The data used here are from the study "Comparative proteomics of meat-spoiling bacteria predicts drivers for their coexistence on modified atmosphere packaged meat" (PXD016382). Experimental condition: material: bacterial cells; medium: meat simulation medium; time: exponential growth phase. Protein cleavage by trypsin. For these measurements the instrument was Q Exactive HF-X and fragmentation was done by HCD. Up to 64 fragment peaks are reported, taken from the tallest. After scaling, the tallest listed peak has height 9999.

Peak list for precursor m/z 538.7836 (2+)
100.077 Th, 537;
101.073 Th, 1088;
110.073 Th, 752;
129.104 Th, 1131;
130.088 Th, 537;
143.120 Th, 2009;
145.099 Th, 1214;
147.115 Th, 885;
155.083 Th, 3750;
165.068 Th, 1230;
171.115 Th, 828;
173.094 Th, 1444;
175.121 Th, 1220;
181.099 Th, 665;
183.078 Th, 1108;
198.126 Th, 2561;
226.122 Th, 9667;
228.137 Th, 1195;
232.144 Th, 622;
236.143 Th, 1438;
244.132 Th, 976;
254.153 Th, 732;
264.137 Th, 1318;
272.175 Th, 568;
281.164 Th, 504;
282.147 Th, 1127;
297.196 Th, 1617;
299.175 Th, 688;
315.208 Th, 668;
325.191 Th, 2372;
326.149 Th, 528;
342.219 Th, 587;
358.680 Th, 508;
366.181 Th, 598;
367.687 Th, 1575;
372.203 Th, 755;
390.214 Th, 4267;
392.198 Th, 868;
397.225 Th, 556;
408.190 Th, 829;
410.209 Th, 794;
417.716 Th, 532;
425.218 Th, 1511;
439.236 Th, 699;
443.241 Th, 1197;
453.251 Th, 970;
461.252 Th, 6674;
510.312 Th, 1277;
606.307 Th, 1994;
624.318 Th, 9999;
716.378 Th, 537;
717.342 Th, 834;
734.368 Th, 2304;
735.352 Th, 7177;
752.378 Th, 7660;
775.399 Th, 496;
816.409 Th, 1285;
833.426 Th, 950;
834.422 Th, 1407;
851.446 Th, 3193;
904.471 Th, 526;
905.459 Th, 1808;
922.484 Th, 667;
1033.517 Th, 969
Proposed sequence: AT[Dehydrated]AVQYAGTGR
Posterior probability: 0.75
Could also be: other, 0.25
Precursor neutral mass: 1075.553 Da
Peaks accounted for: 175.121 (y1) | 232.144 (y2) | 390.214 (y4) | 461.252 (y5) | 624.318 (y6) | 752.378 (y7) | 851.446 (y8) | 922.484 (y9) | 155.083 (b2) | 226.122 (b3) | 325.191 (b4) | 453.251 (b5) | 372.203 (y4-H2O) | 443.241 (y5-H2O) | 606.307 (y6-H2O) | 734.368 (y7-H2O) | 735.352 (y7-NH3) | 367.687 (y7-H2O++) | 834.422 (y8-NH3) | 417.716 (y8-NH3++) | 904.471 (y9-H2O) | 905.459 (y9-NH3) | 198.126 (a3) | 297.196 (a4) | 143.120 (int. AV-CO) | 171.115 (int. AV) | 228.137 (int. VQ) | 236.143 (int. T[Dehydrated]AV-H2O) | 254.153 (int. T[Dehydrated]AV) | 299.175 (int. AVQ) | 101.073 (Imm-Q)